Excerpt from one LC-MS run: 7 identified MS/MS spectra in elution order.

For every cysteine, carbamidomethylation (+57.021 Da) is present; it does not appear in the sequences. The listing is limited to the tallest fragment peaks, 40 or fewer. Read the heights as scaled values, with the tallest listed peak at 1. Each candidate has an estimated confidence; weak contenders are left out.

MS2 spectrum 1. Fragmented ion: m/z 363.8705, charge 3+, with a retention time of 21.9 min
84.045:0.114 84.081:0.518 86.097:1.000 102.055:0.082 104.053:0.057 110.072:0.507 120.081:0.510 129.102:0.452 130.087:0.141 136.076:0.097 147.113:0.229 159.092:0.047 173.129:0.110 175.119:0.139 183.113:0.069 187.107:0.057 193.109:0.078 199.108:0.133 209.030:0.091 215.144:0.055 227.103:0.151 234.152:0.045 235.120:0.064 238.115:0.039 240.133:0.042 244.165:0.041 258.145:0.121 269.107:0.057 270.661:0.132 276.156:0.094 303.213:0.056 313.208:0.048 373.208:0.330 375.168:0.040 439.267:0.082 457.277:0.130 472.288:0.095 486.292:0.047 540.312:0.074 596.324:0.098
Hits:
1) TKGGIM(+15.99)IPEK, probability 99%
Theoretical neutral mass: 1088.5900 Da
Precursor mass error: -0.3 ppm
Protein: 10 kDa heat shock protein, mitochondrial (M513_08263, A0A085NHG0)
Position in protein: 36-45
Residues whose order the peaks leave open: T1-I5
Assigned peaks: 84.05 (immonium E-H2O), 84.08 (immonium K-NH3), 86.10 (immonium L/I), 102.06 (immonium E), 104.05 (immonium M), 129.10 (y1-H2O), 130.09 (y1-NH3), 147.11 (y1), 187.11 (y3++), 258.15 (y2-H2O), 276.16 (y2), 373.21 (y3), 375.17 (int. GGIM(+15.99)), 439.27 (b5-H2O), 457.28 (b5), 486.29 (y4), 540.31 (b6-CH4SO)

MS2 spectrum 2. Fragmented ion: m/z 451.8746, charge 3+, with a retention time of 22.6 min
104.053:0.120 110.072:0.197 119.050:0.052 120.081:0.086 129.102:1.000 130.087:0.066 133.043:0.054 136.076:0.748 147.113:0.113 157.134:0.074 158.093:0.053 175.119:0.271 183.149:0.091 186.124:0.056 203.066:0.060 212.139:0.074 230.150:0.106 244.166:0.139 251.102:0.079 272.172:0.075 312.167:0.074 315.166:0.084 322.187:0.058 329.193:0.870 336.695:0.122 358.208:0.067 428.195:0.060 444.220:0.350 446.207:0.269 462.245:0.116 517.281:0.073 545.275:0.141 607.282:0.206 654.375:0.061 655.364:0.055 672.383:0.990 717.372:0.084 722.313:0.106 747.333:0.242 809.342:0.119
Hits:
1) KGEMVSDYDGPR, probability 99%
Theoretical neutral mass: 1352.6031 Da
Precursor mass error: -0.8 ppm
Protein: Protein disulfide-isomerase (M513_04105, A0A085NG06)
Position in protein: 100-111
Residues whose order the peaks leave open: K1-G2
Assigned peaks: 104.05 (immonium M), 136.08 (immonium Y), 158.09 (y1-NH3), 175.12 (y1), 186.12 (b2), 203.07 (int. SD), 272.17 (y2), 312.17 (y3-NH3), 315.17 (b3), 329.19 (y3), 428.20 (b4-H2O), 444.22 (y4), 446.21 (b4), 517.28 (a5), 545.28 (b5), 607.28 (y5), 722.31 (y6), 747.33 (b7), 809.34 (y7)

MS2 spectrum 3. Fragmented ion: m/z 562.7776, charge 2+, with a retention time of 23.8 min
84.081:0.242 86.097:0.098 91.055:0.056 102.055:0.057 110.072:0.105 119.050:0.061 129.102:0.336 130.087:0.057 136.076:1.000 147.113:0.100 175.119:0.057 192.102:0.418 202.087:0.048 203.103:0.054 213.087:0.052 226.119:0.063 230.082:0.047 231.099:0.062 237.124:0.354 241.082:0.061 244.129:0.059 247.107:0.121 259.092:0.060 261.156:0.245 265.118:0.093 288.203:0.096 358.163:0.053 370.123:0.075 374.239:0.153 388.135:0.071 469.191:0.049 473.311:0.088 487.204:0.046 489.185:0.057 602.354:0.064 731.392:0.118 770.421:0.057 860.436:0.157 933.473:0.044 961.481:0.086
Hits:
1) YTEEEVLNK, probability 99%
Theoretical neutral mass: 1123.5397 Da
Precursor mass error: +0.8 ppm
Protein: Heat shock protein 90 (M513_04276, A0A085NQG7)
Position in protein: 277-285
Residues whose order the peaks leave open: none
Assigned peaks: 84.08 (immonium K-NH3), 86.10 (immonium L/I), 102.06 (immonium E), 129.10 (y1-H2O), 130.09 (y1-NH3), 136.08 (immonium Y), 147.11 (y1), 203.10 (int. TE-CO), 213.09 (int. TE-H2O), 231.10 (int. TE), 237.12 (a2), 241.08 (int. EE-H2O), 244.13 (y2-NH3), 247.11 (b2-H2O), 259.09 (int. EE), 261.16 (y2), 265.12 (b2), 358.16 (int. EEV), 370.12 (int. EEE-H2O), 374.24 (y3), 388.14 (int. EEE), 473.31 (y4), 487.20 (int. EEEV), 489.19 (int. TEEE), 602.35 (y5), 731.39 (y6), 860.44 (y7), 961.48 (y8)

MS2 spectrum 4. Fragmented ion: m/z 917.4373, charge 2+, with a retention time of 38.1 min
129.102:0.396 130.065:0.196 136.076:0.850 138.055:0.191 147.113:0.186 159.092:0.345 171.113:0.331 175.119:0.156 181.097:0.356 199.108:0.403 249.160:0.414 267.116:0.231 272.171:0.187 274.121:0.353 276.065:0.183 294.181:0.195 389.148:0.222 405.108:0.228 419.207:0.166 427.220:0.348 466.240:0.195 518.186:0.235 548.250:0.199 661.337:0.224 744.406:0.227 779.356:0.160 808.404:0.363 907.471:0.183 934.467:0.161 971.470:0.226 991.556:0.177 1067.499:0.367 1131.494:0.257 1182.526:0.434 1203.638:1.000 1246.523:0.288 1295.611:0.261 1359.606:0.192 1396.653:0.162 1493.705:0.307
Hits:
1) LYPTLDCYFLEM(+15.99)PR, probability 90%
Theoretical neutral mass: 1832.8477 Da
Precursor mass error: +6.7 ppm
Residues whose order the peaks leave open: L1-Y2, P3-T4
Assigned peaks: 136.08 (immonium Y), 175.12 (y1), 249.16 (a2), 272.17 (y2), 389.15 (int. LDC), 419.21 (y3), 427.22 (int. PTLD), 548.25 (y4), 661.34 (y5), 744.41 (y6-CH4SO), 779.36 (y12++), 808.40 (y6), 907.47 (y7-CH4SO), 971.47 (y7), 1067.50 (y8-CH4SO), 1131.49 (y8), 1182.53 (y9-CH4SO), 1246.52 (y9), 1295.61 (y10-CH4SO), 1359.61 (y10), 1396.65 (y11-CH4SO), 1493.71 (y12-CH4SO)

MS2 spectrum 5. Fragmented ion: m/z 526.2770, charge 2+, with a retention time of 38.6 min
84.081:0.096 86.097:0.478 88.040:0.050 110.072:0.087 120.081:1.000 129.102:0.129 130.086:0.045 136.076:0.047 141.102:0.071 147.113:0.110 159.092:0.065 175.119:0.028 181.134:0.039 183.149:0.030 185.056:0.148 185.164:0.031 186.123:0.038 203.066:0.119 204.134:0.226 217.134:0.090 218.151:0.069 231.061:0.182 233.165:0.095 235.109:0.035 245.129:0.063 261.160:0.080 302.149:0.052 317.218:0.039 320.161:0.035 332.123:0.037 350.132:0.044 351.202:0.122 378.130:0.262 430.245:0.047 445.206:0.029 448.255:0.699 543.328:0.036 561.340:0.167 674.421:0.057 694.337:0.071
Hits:
1) DDFLIPFGK, probability 99%
Theoretical neutral mass: 1050.5386 Da
Precursor mass error: +0.8 ppm
Residues whose order the peaks leave open: none
Assigned peaks: 84.08 (immonium K-NH3), 86.10 (immonium L/I), 88.04 (a1), 120.08 (immonium F), 129.10 (y1-H2O), 130.09 (y1-NH3), 147.11 (y1), 186.12 (y2-H2O), 203.07 (a2), 204.13 (y2), 217.13 (int. PF-CO), 231.06 (b2), 233.17 (int. FL-CO), 245.13 (int. PF), 261.16 (int. FL), 302.15 (int. PFG), 350.13 (a3), 351.20 (y3), 378.13 (b3), 430.25 (y4-H2O), 448.26 (y4), 561.34 (y5), 674.42 (y6)

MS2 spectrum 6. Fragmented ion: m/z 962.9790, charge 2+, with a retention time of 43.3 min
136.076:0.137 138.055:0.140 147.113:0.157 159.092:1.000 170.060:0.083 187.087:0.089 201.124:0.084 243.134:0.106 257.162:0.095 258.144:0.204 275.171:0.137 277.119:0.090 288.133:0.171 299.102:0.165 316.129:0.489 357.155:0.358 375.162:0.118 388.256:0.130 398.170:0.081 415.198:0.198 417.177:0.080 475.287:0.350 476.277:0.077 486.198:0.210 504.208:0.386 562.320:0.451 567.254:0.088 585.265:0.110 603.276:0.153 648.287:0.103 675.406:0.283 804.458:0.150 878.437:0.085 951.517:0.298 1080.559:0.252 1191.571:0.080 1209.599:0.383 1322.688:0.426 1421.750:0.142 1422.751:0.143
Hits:
1) STWEVLEEFELSSLQK, probability 99%
Theoretical neutral mass: 1923.9466 Da
Precursor mass error: -1.6 ppm
Protein: Eukaryotic translation initiation factor 3 subunit D (M513_05509, A0A085M8P7)
Position in protein: 196-211
Residues whose order the peaks leave open: S1-W3
Assigned peaks: 147.11 (y1), 159.09 (immonium W), 201.12 (int. LS), 243.13 (int. LE), 257.16 (y2-H2O), 258.14 (y2-NH3), 275.17 (y2), 277.12 (int. EF), 288.13 (int. TW), 316.13 (int. WE), 357.16 (b3-H2O), 375.16 (b3), 388.26 (y3), 415.20 (int. WEV), 417.18 (int. TWE), 475.29 (y4), 486.20 (b4-H2O), 504.21 (b4), 562.32 (y5), 585.27 (b5-H2O), 603.28 (b5), 675.41 (y6), 804.46 (y7), 951.52 (y8), 1080.56 (y9), 1209.60 (y10), 1322.69 (y11), 1421.75 (y12), 1422.75 (y12 iso1)

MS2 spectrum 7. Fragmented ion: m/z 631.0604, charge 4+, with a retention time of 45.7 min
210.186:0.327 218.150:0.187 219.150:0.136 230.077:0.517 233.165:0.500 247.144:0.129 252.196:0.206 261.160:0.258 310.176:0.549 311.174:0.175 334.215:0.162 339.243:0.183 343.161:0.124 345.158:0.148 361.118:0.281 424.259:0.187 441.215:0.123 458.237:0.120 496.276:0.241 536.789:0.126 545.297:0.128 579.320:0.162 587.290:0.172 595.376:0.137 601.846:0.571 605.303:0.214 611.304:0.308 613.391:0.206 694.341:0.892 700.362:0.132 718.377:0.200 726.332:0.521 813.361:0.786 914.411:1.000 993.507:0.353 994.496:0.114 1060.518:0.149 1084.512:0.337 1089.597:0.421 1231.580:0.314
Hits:
1) FLESAGLIDNMVFGITSDDSVYK, probability 99%
Theoretical neutral mass: 2520.2094 Da
Precursor mass error: +1.2 ppm
Protein: Protein disulfide-isomerase (M513_06612, A0A085N2H7)
Position in protein: 168-190
Residues whose order the peaks leave open: F1-L2, E3-L7, I8-V12, G14-I15, S20-V21, Y22-K23
Assigned peaks: 219.15 (int. VF-CO), 230.08 (int. DN), 233.17 (a2), 247.14 (int. VF), 261.16 (b2), 310.18 (y2), 343.16 (int. IDN), 345.16 (int. NMV), 361.12 (int. DNM), 496.28 (y4), 611.30 (y5), 700.36 (b7-H2O), 718.38 (b7), 726.33 (y6), 813.36 (y7), 914.41 (y8), 1084.51 (y10), 1231.58 (y11)

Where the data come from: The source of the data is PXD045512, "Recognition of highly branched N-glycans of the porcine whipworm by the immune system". Sample species: Trichuris suis. Enzyme used for proteolysis: trypsin. Source instrument: Q Exactive.